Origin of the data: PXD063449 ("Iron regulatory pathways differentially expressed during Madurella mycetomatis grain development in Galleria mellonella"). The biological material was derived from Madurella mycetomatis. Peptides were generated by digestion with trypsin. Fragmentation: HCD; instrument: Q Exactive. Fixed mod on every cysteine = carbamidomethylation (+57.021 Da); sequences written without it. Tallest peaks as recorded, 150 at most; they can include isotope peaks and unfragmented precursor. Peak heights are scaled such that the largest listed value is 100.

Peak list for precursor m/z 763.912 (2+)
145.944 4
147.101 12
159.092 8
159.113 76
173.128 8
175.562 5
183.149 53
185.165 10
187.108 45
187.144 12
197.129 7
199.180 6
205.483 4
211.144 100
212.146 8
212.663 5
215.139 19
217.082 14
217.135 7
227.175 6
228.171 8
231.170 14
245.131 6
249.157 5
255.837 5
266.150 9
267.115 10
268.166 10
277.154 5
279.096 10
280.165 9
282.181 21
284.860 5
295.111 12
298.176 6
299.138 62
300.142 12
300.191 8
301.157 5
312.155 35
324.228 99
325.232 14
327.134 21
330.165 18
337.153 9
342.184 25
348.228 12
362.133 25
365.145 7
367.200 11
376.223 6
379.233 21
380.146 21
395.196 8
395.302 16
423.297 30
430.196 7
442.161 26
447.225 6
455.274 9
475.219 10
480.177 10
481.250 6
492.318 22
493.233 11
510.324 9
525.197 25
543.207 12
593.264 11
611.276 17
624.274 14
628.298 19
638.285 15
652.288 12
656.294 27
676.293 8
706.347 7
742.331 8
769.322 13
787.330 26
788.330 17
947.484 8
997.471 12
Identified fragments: 231.170 = y2, 327.134 = b2, 442.161 = b3, 543.207 = b4, 656.294 = b5, 787.330 = b6, 997.471 = b8, 300.191 = y3-H2O, 525.197 = b4-H2O, 638.285 = b5-H2O, 769.322 = b6-H2O, 299.138 = a2, 628.298 = a5, 300.142 = a2+i, 788.330 = b6+i
Possible identities: {"YYDTLMPLLVSVL": "99%"}
PTMs: none
Chemical formula: C73H115N13O20S
Backbone bonds with an ion: 7 of 12
Protein's organism: Madurella mycetomatis
Order not fixed by the main ion series: P7-L8, L9-S11, V12-L13